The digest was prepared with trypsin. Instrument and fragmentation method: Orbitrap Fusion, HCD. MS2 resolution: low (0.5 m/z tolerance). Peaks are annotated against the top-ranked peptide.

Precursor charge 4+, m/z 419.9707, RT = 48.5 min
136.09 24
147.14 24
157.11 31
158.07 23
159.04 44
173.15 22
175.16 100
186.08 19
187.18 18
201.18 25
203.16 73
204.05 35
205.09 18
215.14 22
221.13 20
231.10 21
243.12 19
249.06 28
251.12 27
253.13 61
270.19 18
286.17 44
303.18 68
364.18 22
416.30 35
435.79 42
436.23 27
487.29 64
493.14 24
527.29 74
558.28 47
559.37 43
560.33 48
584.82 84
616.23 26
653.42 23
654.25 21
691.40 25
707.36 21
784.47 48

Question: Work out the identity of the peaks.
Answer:
mz,ion
157.11,y1-H2O
175.16,y1
215.14,a2
243.12,b2
303.18,y2
416.30,y3
436.23,y11 3+
487.29,y4
527.29,y9 2+
584.82,y10 2+
616.23,y5
653.42,y11 2+
784.47,y7

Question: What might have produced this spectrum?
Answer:
#1 LEEHDLRPAEALQR (99%)

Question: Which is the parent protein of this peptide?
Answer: L-type lectin-like domain-containing protein (AB1Y20_006791, A0AB34J1P1), residues 313 to 326.

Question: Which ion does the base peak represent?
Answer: m/z 175.16 is assigned as y1, that is, the last residue (R), charge 1+.